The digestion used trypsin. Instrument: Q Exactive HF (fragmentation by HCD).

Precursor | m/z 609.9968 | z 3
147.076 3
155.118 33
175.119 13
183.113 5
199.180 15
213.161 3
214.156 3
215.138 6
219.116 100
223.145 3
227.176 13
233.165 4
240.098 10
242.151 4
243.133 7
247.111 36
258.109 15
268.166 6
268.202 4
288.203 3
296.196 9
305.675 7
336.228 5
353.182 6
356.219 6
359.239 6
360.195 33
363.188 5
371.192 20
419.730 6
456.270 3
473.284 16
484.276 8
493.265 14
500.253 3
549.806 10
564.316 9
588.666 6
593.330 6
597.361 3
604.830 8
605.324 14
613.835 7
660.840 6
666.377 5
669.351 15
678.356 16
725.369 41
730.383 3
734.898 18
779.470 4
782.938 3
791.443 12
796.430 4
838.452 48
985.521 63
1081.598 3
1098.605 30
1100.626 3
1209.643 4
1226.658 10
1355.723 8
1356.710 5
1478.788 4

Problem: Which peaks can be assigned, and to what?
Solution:
| m/z | ion |
|---|---|
| 175.12 | y1 |
| 288.20 | y2 |
| 359.24 | y3 |
| 305.68 | y5++ |
| 725.37 | y6 |
| 363.19 | y6++ |
| 838.45 | y7 |
| 419.73 | y7++ |
| 985.52 | y8 |
| 493.27 | y8++ |
| 1098.61 | y9 |
| 549.81 | y9++ |
| 1226.66 | y10 |
| 613.84 | y10++ |
| 734.90 | y12++ |
| 791.44 | y13++ |
| 247.11 | b2 |
| 360.20 | b3 |
| 473.28 | b4 |
| 730.38 | b6 |
| 678.36 | b11++ |
| 1209.64 | y10-NH3 |
| 604.83 | y10-H2O++ |
| 605.32 | y10-NH3++ |
| 183.11 | b2-CH4SO |
| 296.20 | b3-CH4SO |
| 779.47 | b7-CH4SO |
| 669.35 | b11-H2O++ |
| 219.12 | a2 |
| 588.67 | precursor-CH4SO+++ |
| 199.18 | internal-LL-CO |
| 213.16 | internal-VL |
| 214.16 | internal-QL-CO |
| 215.14 | internal-LE-CO |
| 227.18 | internal-LL |
| 240.10 | internal-EQ-H2O |
| 242.15 | internal-QL |
| 243.13 | internal-LE |
| 258.11 | internal-EQ |
| 353.18 | internal-LEQ-H2O |
| 356.22 | internal-LLE |
| 371.19 | internal-LEQ |
| 484.28 | internal-LLEQ |

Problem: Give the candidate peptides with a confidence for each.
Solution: M(+15.99)VLLEQLFLDHNALR
Assignment confidence: 0.99

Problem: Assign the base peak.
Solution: The peak at m/z 219.116 comes from a2, that is, the first 2 residues (MV), charge 1+, minus CO.

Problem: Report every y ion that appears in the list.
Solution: y1, y2, y3, y5, y6, y7, y8, y9, y10, y12 and y13.